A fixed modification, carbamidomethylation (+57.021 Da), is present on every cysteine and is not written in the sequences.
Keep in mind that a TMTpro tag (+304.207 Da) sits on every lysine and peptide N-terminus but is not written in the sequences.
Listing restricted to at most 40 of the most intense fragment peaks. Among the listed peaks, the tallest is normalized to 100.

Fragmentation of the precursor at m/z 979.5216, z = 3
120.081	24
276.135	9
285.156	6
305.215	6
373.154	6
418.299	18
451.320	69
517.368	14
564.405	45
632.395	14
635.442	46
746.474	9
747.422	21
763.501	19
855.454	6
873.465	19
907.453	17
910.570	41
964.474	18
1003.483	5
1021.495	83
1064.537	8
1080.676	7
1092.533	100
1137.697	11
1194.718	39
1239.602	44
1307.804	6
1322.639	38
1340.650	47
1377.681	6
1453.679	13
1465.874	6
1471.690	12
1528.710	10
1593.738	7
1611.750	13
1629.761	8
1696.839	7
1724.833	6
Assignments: imm(F) 120.081, internal FQ 276.135, internal IGGG 285.156, intact tag 305.215, b_1 418.299, y_1 451.320, b_2 517.368, y_2 564.405, b_3 632.395, y_3 635.442, y_4-NH3 746.474, b_4 747.422, y_4 763.501, b_5 907.453, y_5 910.570, b_6 964.474, b_7-H2O 1003.483, b_7 1021.495, a_8 1064.537, y_7 1080.676, b_8 1092.533, y_8 1137.697, y_9 1194.718, b_9 1239.602, y_10 1307.804, b_10-H2O 1322.639, b_10 1340.650, b_11-H2O 1453.679, y_12 1465.874, b_11 1471.690, b_12 1528.710, b_13-H2O 1611.750, b_13 1629.761, b_14-H2O 1724.833
Best candidate: IVDDCGGAFTMGTIGGGIFQAIK
Reliability: firm, 99%
Next best: n/a
Modifications: only the fixed ones
Molecular formula: C118[13C]14H212N28[15N]4O38S2
Calculated mass: 2935.5433 Da
Share of listed intensity explained: 94%
Backbone bonds with an ion: 21 of 22
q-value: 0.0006

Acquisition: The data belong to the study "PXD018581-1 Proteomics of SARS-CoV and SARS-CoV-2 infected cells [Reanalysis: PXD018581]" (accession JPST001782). Sample conditions: organism: Homo sapiens; strain: H1299; material: cells. The protease used was trypsin. Note that the instrument was Q Exactive HF-X.